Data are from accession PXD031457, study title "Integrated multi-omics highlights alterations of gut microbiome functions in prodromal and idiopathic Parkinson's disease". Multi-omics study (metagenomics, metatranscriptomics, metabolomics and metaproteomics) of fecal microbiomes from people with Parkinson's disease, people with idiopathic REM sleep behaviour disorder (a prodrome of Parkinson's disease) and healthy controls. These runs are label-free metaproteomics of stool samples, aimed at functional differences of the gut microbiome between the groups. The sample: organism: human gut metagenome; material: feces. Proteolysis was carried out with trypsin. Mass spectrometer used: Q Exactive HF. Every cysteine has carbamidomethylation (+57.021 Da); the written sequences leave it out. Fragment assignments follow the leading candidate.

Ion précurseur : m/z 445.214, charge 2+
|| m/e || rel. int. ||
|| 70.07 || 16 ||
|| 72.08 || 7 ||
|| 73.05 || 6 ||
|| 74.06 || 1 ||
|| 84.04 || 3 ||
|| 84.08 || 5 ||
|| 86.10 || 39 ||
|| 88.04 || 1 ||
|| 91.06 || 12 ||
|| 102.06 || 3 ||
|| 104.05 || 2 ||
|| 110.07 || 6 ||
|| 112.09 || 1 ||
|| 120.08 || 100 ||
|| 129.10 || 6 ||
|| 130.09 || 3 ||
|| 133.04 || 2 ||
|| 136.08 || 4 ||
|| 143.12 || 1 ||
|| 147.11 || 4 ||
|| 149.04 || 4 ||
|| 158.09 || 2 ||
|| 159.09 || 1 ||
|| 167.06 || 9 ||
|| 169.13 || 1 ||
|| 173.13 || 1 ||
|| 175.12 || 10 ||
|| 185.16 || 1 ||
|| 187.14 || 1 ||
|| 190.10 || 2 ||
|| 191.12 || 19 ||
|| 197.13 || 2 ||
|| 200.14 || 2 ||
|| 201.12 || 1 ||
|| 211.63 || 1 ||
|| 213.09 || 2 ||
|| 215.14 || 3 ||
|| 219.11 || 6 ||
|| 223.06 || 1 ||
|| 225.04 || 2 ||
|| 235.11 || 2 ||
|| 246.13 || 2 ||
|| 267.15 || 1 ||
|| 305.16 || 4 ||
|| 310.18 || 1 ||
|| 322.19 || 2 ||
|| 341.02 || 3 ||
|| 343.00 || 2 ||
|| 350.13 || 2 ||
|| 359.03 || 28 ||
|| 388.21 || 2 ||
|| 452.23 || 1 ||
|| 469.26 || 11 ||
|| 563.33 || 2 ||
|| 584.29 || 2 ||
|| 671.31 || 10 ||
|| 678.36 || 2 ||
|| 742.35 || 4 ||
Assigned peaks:
- 88.04: imm. D
- 112.09: imm. R-NH3
- 120.08: imm. F
- 158.09: y1-NH3
- 175.12: y1
- 191.12: a2
- 219.11: b2
- 305.16: y2-NH3
- 322.19: y2
- 350.13: int. SDF
- 452.23: y3-NH3
- 469.26: y3
- 584.29: y4
- 671.31: y5
- 742.35: y6
Candidate sequences:
#1 FASDFFR (99%)
Modified residues: none; Chemical formula: C43H56N10O11; Matched intensity: 47%; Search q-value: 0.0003